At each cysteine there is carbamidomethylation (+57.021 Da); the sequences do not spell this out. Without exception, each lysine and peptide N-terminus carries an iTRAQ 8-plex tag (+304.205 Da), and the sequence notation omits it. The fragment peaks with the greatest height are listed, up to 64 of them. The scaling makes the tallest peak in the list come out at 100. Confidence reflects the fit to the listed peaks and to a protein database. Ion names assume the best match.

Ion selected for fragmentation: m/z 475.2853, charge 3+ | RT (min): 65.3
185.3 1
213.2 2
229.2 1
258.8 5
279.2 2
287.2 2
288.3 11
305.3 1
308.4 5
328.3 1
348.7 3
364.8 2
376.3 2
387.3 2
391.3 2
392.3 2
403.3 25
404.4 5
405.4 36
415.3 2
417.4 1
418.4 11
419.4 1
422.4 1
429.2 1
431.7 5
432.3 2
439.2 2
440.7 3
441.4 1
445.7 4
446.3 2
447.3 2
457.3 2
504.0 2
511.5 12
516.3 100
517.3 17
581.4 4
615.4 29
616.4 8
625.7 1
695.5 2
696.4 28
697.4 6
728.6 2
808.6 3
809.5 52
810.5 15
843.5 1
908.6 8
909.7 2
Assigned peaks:
* 288.3 = y2 +LR
* 403.3 = y3 +D
* 516.3 = y4 +I
* 258.8 = y4^2
* 615.4 = y5 +V
* 308.4 = y5^2
* 728.6 = y6 +L
* 843.5 = y7 +D
* 504.0 = y8^2 +Y
* 418.4 = b1 +L
* 581.4 = b2 +Y
* 696.4 = b3 +D
* 809.5 = b4 +L
* 405.4 = b4^2
* 908.6 = b5 +V
* 511.5 = b6^2 +I
* 404.4 = y3 isotope
* 419.4 = b1 isotope
* 517.3 = y4 isotope
* 616.4 = y5 isotope
* 697.4 = b3 isotope
* 810.5 = b4 isotope
* 909.7 = b5 isotope
Interpretation: LYDLVIDLR
Reliability: 99%
Could also be: -
Molecular formula: C59[13C]7H110N15[15N]O18
Theoretical neutral mass: 1422.8389 Da
Share of listed intensity explained: 87%
Observed mass: 1422.834 Da
Stretches of unproven order: L8-R9

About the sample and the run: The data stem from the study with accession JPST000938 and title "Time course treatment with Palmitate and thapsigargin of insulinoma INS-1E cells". The origin of the sample is Rattus rattus. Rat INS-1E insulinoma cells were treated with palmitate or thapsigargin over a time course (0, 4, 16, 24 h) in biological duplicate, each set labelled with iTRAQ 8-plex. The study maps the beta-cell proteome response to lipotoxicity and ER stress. Sample details: material: INS-1E insulinoma cells; strain: INS-1E. The digestion used trypsin. MS instrument: LTQ Orbitrap Velos | fragmentation: CID. MS2 resolution: low (0.5 m/z tolerance).